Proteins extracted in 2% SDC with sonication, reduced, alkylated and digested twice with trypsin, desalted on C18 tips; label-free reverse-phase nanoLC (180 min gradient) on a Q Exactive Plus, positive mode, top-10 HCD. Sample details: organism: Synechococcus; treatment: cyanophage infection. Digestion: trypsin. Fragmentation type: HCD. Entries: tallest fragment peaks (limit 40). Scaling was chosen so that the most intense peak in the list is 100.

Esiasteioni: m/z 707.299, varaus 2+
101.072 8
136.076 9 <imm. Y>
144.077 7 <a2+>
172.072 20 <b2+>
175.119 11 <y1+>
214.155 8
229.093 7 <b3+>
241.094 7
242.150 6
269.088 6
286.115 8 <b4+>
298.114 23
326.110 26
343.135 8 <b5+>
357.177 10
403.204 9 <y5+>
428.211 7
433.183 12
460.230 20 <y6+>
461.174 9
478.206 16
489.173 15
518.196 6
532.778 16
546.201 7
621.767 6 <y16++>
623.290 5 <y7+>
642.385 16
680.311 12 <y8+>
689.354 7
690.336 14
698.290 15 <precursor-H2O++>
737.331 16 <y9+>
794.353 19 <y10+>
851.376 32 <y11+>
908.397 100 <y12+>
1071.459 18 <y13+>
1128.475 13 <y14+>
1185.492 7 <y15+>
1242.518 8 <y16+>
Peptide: [Carbamidomethyl]-GGGGGYGGGGGYGGGGGR
Reliability: 65%
Competing matches: anything else (confidence 35%)
Neutral mass: 1412.583 Da